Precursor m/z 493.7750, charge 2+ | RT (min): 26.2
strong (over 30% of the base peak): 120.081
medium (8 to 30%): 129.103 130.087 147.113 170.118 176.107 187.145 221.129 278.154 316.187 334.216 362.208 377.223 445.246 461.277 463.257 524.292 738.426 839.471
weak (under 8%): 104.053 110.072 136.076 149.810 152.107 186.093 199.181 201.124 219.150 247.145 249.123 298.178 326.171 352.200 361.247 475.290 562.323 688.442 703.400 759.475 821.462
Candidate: FTK(hib)FVMK (prob. 90%)
PTMs: hydroxyisobutyrylation on K3
Calculated monoisotopic mass: 985.5307 Da
Matched intensity: 75%
Cleavages seen: 6 of 6
Taxon: Mus musculus
Neutral mass: 985.535 Da
Order not fixed by the main ion series: none
Fragment matches:
* 120.081 = imm F
* 147.113 = y1
* 463.257 = b3
* 278.154 = y2
* 221.129 = a2
* 524.292 = y4
* 461.277 = int(K(hib)FV)
* 738.426 = y5
* 316.187 = int(TK(hib))
* 129.103 = y1-H2O
* 839.471 = y6
* 445.246 = b3-H2O
* 130.087 = y1-NH3
* 377.223 = y3
* 362.208 = int(K(hib)F)
* 334.216 = int(K(hib)F-CO)
* 247.145 = int(FV)
* 562.323 = int(TK(hib)FV)
* 104.053 = imm M
* 219.150 = int(FV-CO)
* 821.462 = y6-H2O
* 249.123 = b2
* 298.178 = int(TK(hib)-H2O)

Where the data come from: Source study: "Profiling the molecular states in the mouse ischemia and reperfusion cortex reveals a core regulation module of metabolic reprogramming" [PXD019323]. Sample origin: Mus musculus. The digesting enzyme was trypsin. Instrument used: Q Exactive Plus. Fragmentation used: HCD.